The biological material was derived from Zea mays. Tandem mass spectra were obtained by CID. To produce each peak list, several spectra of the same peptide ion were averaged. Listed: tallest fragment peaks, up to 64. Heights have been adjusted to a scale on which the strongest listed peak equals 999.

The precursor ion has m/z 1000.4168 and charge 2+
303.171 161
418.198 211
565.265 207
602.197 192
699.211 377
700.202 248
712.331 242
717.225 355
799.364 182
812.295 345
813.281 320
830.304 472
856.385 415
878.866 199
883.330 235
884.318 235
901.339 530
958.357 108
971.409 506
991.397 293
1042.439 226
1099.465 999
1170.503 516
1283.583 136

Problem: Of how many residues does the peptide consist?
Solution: Length: 20 residues.

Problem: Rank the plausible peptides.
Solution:
1. EDADGNDLAGADGSFFDGAR, 99%

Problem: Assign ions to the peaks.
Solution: 1099.465 y(11), 901.339 b(9), 1170.503 y(12), 971.409 y(9), 830.304 b(8), 856.385 y(8), 699.211 b(7)-H2O, 717.225 b(7), 812.295 b(8)-H2O, 813.281 b(8)-NH3, 991.397 parent-H2O 2+, 700.202 b(7)-NH3, 712.331 y(6), 883.330 b(9)-H2O, 884.318 b(9)-NH3, 1042.439 y(10), 418.198 y(4), 565.265 y(5), 602.197 b(6), 799.364 y(7), 303.171 y(3), 1283.583 y(13), 958.357 b(10)

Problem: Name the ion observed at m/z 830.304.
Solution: m/z 830.304, ion b(8), the first 8 residues (EDADGNDL), charge 1+.